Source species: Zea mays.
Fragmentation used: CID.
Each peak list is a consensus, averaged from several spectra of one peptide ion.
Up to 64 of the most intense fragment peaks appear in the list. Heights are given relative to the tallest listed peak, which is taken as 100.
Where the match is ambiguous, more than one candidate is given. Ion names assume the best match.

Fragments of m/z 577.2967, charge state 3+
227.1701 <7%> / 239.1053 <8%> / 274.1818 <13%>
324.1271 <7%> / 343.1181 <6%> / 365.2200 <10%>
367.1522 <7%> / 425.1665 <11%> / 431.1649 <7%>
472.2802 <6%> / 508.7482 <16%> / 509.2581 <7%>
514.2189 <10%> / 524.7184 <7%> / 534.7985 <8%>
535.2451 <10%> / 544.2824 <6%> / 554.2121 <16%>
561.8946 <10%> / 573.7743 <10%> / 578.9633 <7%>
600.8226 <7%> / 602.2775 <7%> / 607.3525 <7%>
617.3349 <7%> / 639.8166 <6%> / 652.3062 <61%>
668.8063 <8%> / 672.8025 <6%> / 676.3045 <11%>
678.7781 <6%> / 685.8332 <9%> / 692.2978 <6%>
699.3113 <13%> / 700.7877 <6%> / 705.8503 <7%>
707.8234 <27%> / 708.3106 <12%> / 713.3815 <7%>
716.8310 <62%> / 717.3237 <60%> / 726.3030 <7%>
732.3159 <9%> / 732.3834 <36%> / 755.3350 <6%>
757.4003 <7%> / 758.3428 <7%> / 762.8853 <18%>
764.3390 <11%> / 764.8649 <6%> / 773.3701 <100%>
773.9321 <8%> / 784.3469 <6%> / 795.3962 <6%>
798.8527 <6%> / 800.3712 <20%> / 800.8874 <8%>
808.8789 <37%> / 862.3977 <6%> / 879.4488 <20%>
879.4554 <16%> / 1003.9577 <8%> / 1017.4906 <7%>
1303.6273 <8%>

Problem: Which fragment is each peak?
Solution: 274.18 -> y2 | 324.13 -> internal-GEH | 425.17 -> internal-TGEH | 508.75 -> y8 2+ | 509.26 -> y8 2+ isotope | 652.31 -> y11 2+ | 707.82 -> y12-H2O 2+ | 708.31 -> y12-NH3 2+ | 716.83 -> y12 2+ | 717.32 -> y12 2+ isotope | 732.38 -> y6 | 764.34 -> y13-H2O 2+ | 764.86 -> y13-NH3 2+ | 773.37 -> y13 2+ | 800.37 -> y14-NH3 2+ | 808.88 -> y14 2+ | 862.40 -> y7-NH3 | 879.46 -> y7 | 1303.63 -> y11

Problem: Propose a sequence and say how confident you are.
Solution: LAIETGEHFTLDEVR [99%]

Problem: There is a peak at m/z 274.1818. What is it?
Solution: The identity of the m/z 274.1818 peak is y2: the last 2 residues (VR), charge 1+.

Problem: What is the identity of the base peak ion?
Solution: Ion: y13 2+. m/z: 773.3701. Corresponds to the last 13 residues (IETGEHFTLDEVR), charge 2+.